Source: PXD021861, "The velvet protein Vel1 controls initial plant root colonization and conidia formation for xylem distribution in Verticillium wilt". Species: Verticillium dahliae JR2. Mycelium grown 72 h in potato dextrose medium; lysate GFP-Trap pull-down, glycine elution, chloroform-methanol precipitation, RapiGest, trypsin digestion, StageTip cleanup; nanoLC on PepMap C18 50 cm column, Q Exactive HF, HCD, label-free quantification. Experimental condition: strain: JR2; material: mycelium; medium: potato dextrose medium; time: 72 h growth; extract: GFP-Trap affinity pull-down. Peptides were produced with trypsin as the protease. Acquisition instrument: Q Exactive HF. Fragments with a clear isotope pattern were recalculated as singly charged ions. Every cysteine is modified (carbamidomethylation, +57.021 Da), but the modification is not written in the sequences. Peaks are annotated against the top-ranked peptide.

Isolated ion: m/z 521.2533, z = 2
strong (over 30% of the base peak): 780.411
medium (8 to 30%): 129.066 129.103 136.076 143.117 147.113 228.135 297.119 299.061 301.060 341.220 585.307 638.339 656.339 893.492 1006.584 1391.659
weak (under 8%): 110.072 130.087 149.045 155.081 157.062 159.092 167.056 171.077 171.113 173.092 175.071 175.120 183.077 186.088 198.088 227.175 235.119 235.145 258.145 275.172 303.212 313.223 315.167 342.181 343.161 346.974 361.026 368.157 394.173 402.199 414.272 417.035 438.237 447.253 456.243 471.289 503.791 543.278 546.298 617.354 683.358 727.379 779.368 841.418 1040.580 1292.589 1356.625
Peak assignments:
ion	m/z
y1	147.113
y2	275.172
y3	438.237
y4	585.307
y5	656.339
y6	727.379
y7	841.418
y1-18	129.103
y1-17	130.087
y2-17	258.145
b2-18	183.077
b3-18	297.119
b4-18	368.157
a2	173.092
imm Y	136.076
Top hit: EANAAFYQK [0.99]
Mods: none
Formula: C47H68N12O15
Error: -0.6 ppm
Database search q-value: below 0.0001
Source protein: Ysc84 actin-binding domain-containing protein (BJF96_g4041, A0A2J8C6X9)
Taxon: Verticillium dahliae
Stretches of unproven order: E1-A2